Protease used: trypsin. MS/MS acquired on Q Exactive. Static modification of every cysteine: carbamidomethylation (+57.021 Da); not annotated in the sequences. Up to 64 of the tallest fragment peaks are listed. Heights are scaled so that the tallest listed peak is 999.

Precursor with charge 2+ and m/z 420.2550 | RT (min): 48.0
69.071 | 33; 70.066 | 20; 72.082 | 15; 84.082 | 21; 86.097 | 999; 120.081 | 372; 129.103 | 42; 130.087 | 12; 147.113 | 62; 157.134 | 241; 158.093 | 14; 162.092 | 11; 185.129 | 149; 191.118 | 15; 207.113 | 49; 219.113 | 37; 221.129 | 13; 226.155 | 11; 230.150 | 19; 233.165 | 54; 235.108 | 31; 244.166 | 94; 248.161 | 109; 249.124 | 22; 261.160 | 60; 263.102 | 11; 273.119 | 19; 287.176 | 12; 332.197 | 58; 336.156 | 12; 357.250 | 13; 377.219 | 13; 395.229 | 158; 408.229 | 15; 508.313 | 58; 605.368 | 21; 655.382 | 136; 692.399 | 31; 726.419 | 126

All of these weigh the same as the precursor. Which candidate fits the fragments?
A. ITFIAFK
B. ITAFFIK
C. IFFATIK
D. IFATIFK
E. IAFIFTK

Answer: E
The matched b and y ions number 2 for A, 2 for B, 4 for C, 5 for D and 8 for E.

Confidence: almost certain, 99%
Annotated peaks: 86.097 [immonium L/I] | 120.081 [immonium F] | 157.134 [a2] | 395.229 [y3] | 185.129 [b2] | 655.382 [y5] | 726.419 [y6] | 248.161 [y2] | 147.113 [y1] | 261.160 [internal FI] | 332.197 [b3] | 508.313 [y4] | 233.165 [internal FI-CO] | 129.103 [y1-H2O] | 219.113 [internal AF] | 249.124 [internal FT] | 84.082 [immonium K-NH3] | 230.150 [y2-H2O] | 191.118 [internal AF-CO] | 408.229 [internal FIF] | 221.129 [internal FT-CO] | 377.219 [y3-H2O] | 130.087 [y1-NH3]